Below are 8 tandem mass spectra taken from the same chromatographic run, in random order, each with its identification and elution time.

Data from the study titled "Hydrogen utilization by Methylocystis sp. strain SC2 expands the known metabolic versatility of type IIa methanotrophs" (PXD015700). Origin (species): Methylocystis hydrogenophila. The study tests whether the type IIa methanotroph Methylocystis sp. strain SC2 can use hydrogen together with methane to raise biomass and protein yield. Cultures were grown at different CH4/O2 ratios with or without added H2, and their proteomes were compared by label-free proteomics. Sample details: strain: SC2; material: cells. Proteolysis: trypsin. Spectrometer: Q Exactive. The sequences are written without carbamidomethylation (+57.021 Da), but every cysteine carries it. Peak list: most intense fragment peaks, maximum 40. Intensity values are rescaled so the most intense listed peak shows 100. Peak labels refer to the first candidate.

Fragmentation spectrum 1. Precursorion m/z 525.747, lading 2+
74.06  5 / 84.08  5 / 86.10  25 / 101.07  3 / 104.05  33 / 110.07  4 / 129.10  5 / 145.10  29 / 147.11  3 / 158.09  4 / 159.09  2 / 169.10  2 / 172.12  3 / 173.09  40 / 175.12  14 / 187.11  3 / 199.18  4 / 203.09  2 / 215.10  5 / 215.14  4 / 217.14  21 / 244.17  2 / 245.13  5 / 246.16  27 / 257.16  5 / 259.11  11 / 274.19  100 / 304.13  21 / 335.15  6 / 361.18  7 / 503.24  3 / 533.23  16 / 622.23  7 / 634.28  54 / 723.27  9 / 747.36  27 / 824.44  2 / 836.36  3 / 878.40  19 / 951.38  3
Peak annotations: 175.12 = y1+ +R | 246.16 = y2+ +A | 361.18 = y3+ +D | 533.23 = y5+ +GD | 634.28 = y6+ +T | 747.36 = y7+ +I | 878.40 = y8+ +M | 173.09 = b2+ +TA | 304.13 = b3+ +M | 158.09 = y1-NH3+ | 74.06 = a1+ | 145.10 = a2+ | 203.09 = int(AM) | 215.14 = int(IT) | 217.14 = int(MI-CO) | 245.13 = int(MI) | 86.10 = imm(L/I) | 104.05 = imm(M)
Ranked matches: {"TAMITGDDAR": 0.99}
RT (min): 26.0

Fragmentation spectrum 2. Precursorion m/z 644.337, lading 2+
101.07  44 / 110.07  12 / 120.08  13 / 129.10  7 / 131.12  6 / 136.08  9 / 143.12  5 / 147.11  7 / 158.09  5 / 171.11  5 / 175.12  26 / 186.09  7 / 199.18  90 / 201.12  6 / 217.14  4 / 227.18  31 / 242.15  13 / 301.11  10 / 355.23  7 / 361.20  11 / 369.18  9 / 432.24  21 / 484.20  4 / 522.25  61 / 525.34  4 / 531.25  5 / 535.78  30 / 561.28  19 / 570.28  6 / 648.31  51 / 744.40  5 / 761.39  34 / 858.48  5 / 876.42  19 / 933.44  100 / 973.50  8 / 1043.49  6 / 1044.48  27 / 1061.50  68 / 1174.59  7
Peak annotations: 175.12 = y1+ +R | 361.20 = y2+ +W | 432.24 = y3+ +A | 561.28 = y4+ +E | 648.31 = y5+ +S | 761.39 = y6+ +L | 876.42 = y7+ +D | 933.44 = y8+ +G | 1061.50 = y9+ +Q | 531.25 = y9++ | 1174.59 = y10+ +L | 227.18 = b2+ +LL | 355.23 = b3+ +Q | 158.09 = y1-NH3+ | 1043.49 = y9-H2O+ | 1044.48 = y9-NH3+ | 522.25 = y9-H2O++ | 199.18 = a2+ | 186.09 = int(QG) | 201.12 = int(LS) | 242.15 = int(LQ) | 301.11 = int(QGD) | 101.07 = imm(Q)
Ranked matches: {"LLQGDLSEAWR": 0.99}
RT (min): 69.9

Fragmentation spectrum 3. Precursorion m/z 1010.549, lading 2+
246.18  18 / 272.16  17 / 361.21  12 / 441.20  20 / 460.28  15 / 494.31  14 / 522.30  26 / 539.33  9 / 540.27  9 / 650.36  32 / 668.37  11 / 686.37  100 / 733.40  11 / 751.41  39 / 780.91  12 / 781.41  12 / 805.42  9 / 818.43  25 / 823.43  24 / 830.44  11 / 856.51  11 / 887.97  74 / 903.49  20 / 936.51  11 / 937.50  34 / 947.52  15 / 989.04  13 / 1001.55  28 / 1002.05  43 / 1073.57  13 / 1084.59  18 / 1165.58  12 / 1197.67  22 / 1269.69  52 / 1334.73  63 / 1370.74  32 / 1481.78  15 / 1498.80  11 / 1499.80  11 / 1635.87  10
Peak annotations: 246.18 = y2+ +VK | 361.21 = y3+ +D | 460.28 = y4+ +V | 686.37 = y6+ +PE | 823.43 = y7+ +H | 936.51 = y8+ +L | 1073.57 = y9+ +H | 1269.69 = y11+ +PV | 1370.74 = y12+ +T | 1498.80 = y13+ +Q | 1635.87 = y14+ +H | 818.43 = y14++ | 903.49 = y16++ +GL | 272.16 = b3+ +TLG | 522.30 = b5+ +LH | 650.36 = b6+ +Q | 751.41 = b7+ +T | 947.52 = b9+ +PV | 1084.59 = b10+ +H | 1197.67 = b11+ +L | 1334.73 = b12+ +H | 780.91 = b14++ +PE | 830.44 = b15++ +V | 887.97 = b16++ +D | 937.50 = b17++ +V | 668.37 = y6-H2O+ | 805.42 = y7-H2O+ | 1481.78 = y13-NH3+ | 733.40 = b7-H2O+ | 494.31 = a5+ | 1001.55 = precursor-H2O++ | 1002.05 = precursor-NH3++ | 441.20 = int(PEVD) | 540.27 = int(PEVDV) | 781.41 = b14++ M+1 | 1499.80 = y13+ M+1
Ranked matches: {"TLGLHQTPVHLHPEVDVK": 0.99}
RT (min): 51.0

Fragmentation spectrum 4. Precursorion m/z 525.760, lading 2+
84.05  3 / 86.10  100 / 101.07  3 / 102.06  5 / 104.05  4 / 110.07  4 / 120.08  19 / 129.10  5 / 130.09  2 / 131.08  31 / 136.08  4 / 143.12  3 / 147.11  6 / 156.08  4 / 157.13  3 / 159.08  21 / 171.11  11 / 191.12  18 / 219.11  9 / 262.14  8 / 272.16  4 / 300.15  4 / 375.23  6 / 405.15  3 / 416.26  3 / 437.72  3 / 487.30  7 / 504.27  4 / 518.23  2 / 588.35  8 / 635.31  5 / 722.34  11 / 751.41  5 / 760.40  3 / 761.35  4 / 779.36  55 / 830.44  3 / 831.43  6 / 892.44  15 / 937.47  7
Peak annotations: 147.11 = y1+ +K | 262.14 = y2+ +D | 504.27 = y4+ +EL | 635.31 = y5+ +M | 722.34 = y6+ +S | 779.36 = y7+ +G | 892.44 = y8+ +I | 159.08 = b2+ +SA | 272.16 = b3+ +I | 129.10 = y1-H2O+ | 130.09 = y1-NH3+ | 761.35 = y7-H2O+ | 437.72 = y8-H2O++ | 131.08 = a2+ | 405.15 = int(GSME) | 84.05 = imm(E-H2O) | 86.10 = imm(L/I) | 102.06 = imm(E) | 104.05 = imm(M)
Ranked matches: {"SAIGSMELDK": 0.99}
Further peaks fit a co-eluting peptide: LGEYTAAGLR/2 at m/z 525.78, with 171.11 = b2+ | 300.15 = b3+ | 416.26 = y4+ | 487.30 = y5+ | 588.35 = y6+ | 751.41 = y7+ | 937.47 = y9+
RT (min): 45.0

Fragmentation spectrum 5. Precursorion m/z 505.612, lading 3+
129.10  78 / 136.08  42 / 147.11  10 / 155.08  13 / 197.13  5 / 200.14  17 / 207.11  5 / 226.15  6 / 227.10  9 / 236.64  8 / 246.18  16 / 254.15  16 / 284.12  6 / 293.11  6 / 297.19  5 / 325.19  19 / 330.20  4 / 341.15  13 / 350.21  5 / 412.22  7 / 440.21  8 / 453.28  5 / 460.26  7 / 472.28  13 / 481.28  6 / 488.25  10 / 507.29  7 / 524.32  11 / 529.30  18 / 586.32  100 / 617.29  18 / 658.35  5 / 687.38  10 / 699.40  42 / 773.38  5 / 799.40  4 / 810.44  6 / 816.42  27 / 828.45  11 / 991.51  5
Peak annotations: 147.11 = y1+ +K | 246.18 = y2+ +V | 472.28 = y4+ +PE | 236.64 = y4++ | 529.30 = y5+ +G | 586.32 = y6+ +G | 699.40 = y7+ +L | 350.21 = y7++ | 828.45 = y8+ +E | 991.51 = y9+ +Y | 658.35 = y13++ | 200.14 = b2+ +AK | 297.19 = b3+ +P | 453.28 = b5+ +GV | 524.32 = b6+ +A | 687.38 = b7+ +Y | 816.42 = b8+ +E | 129.10 = y1-H2O+ | 810.44 = y8-H2O+ | 507.29 = b6-NH3+ | 254.15 = b6-NH3++ | 799.40 = b8-NH3+ | 155.08 = int(PG) | 226.15 = int(KP) | 227.10 = int(PE) | 284.12 = int(GPE) | 293.11 = int(YE) | 325.19 = int(PGVA) | 341.15 = int(GGPE) | 488.25 = int(PGVAY) | 617.29 = int(PGVAYE) | 136.08 = imm(Y)
Ranked matches: {"AKPGVAYELGGPEVK": 0.99}
RT (min): 45.9

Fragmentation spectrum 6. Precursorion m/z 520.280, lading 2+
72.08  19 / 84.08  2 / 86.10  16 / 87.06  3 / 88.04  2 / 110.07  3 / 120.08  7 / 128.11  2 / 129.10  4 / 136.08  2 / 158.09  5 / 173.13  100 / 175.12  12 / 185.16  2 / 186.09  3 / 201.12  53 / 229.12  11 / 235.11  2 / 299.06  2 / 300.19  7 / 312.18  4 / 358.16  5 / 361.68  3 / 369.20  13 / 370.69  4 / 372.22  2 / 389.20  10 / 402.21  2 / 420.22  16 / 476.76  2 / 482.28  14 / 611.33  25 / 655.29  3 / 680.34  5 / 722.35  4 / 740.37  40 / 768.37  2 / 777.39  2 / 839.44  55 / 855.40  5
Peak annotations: 175.12 = y1+ +R | 312.18 = y2+ +H | 369.20 = y3+ +G | 482.28 = y4+ +L | 611.33 = y5+ +E | 740.37 = y6+ +E | 370.69 = y6++ | 839.44 = y7+ +V | 420.22 = y7++ | 476.76 = y8++ +I | 201.12 = b2+ +SI | 300.19 = b3+ +V | 158.09 = y1-NH3+ | 722.35 = y6-H2O+ | 361.68 = y6-H2O++ | 173.13 = a2+ | 229.12 = int(VE) | 358.16 = int(VEE) | 72.08 = imm(V) | 86.10 = imm(L/I) | 110.07 = imm(H)
Ranked matches: {"SIVEELGHR": 0.99}
RT (min): 39.8

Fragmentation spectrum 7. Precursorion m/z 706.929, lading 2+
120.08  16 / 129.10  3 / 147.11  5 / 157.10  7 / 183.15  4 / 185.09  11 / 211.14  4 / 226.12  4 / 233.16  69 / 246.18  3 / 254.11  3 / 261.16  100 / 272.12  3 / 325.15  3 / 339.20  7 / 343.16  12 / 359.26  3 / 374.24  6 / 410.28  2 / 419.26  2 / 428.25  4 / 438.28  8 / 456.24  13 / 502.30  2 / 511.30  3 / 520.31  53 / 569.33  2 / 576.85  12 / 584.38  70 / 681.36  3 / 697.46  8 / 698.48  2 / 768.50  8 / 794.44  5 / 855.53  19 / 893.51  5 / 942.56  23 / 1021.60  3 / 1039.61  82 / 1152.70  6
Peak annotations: 147.11 = y1+ +K | 246.18 = y2+ +V | 359.26 = y3+ +L | 584.38 = y5+ +PQ | 697.46 = y6+ +I | 768.50 = y7+ +A | 855.53 = y8+ +S | 942.56 = y9+ +S | 1039.61 = y10+ +P | 520.31 = y10++ | 1152.70 = y11+ +L | 576.85 = y11++ | 261.16 = b2+ +LF | 374.24 = b3+ +L | 129.10 = y1-H2O+ | 419.26 = y8-H2O++ | 1021.60 = y10-H2O+ | 511.30 = y10-H2O++ | 233.16 = a2+ | 157.10 = int(PS-CO) | 183.15 = int(LP-CO) | 185.09 = int(PS) | 211.14 = int(LP) | 226.12 = int(PQ) | 254.11 = int(PSS-H2O) | 272.12 = int(PSS) | 339.20 = int(IPQ) | 343.16 = int(PSSA) | 456.24 = int(PSSAI) | 120.08 = imm(F)
Ranked matches: {"LFLPSSAIPQLVK": 0.99}
RT (min): 99.4

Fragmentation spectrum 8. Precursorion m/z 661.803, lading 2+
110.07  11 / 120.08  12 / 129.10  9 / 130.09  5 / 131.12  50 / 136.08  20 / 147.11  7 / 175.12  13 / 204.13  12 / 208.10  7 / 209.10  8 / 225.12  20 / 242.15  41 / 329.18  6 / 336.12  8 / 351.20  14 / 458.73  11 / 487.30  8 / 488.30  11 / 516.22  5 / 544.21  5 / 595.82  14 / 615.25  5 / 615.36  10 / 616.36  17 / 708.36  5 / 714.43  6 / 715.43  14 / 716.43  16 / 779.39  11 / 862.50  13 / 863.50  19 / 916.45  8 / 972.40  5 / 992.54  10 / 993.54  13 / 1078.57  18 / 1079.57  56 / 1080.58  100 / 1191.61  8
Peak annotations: 147.11 = y1+ +K | 204.13 = y2+ +G | 351.20 = y3+ +F | 708.36 = y6+ +LED | 779.39 = y7+ +A | 916.45 = y8+ +H | 458.73 = y8++ | 336.12 = b3+ +GDY | 544.21 = b5+ +AH | 615.25 = b6+ +A | 972.40 = b9+ +LED | 129.10 = y1-H2O+ | 130.09 = y1-NH3+ | 516.22 = a5+ | 110.07 = imm(H) | 120.08 = imm(F) | 136.08 = imm(Y)
Ranked matches: {"GDYAHALEDFGK": 0.99}
RT (min): 56.4